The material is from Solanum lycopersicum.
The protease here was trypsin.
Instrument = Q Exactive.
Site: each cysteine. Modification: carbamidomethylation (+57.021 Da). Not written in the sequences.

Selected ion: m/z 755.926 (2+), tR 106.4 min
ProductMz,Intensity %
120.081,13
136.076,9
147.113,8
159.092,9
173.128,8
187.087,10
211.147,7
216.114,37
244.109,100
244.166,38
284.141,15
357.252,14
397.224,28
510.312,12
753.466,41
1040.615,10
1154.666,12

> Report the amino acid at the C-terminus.
Lysine, i.e. K.

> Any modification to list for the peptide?
No reportable modification.

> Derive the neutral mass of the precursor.
1509.837 Da; that is (m/z − 1.00728) times 2.

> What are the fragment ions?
[(147.11, "y1 +K"), (244.17, "y2 +P"), (357.25, "y3 +L"), (753.47, "y6 +PWI"), (1040.62, "y9 +SSL"), (1154.67, "y10 +N"), (244.11, "b2 +GW"), (216.11, "a2"), (211.15, "internal-LP"), (284.14, "internal-PW"), (397.22, "internal-LPW"), (510.31, "internal-LPWI"), (159.09, "imm(W)")]

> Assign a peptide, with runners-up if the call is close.
- GWLNSSLPWILPK (secure)

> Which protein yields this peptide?
Rhodanese domain-containing protein (A0A3Q7F5X4), residues 237 to 249.